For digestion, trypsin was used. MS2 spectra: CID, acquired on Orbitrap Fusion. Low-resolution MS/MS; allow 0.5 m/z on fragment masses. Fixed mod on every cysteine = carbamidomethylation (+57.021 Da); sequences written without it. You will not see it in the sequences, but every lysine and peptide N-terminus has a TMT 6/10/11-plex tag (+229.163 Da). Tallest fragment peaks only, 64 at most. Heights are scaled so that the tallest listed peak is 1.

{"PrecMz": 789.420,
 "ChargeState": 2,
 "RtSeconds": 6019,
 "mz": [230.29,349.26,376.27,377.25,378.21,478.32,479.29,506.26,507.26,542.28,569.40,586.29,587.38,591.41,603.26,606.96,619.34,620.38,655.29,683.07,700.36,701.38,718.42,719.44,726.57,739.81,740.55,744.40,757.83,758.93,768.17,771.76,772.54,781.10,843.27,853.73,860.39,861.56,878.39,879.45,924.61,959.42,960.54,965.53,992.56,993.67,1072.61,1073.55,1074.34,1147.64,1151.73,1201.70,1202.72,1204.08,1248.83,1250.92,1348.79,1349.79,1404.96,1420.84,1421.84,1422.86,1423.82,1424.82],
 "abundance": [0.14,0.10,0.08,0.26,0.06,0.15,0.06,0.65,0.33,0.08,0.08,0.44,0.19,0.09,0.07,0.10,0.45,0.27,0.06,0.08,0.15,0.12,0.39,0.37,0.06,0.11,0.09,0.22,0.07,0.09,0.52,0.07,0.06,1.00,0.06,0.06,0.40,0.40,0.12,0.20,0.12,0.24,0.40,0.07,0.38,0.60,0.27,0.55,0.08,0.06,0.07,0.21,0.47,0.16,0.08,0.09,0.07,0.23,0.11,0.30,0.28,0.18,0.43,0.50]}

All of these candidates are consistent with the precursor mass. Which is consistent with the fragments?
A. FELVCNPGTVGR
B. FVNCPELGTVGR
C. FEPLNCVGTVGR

Choice A, FELVCNPGTVGR. b and y ions matched to peaks: 12 for A, 2 for B and 5 for C.

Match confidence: almost certain
Fragment matches: a1 at 349.26; b1 at 377.25; b1 13C at 378.21; a2 at 478.32; b2 at 506.26; y6 at 586.29; y6 13C at 587.38; a3 at 591.41; b3 at 619.34; y7 at 700.36; b4 at 718.42; y8-NH3 at 843.27; y8 at 860.39; b5 at 878.39; y9 at 959.42; b6 at 992.56; y10 at 1072.61; y11 at 1201.70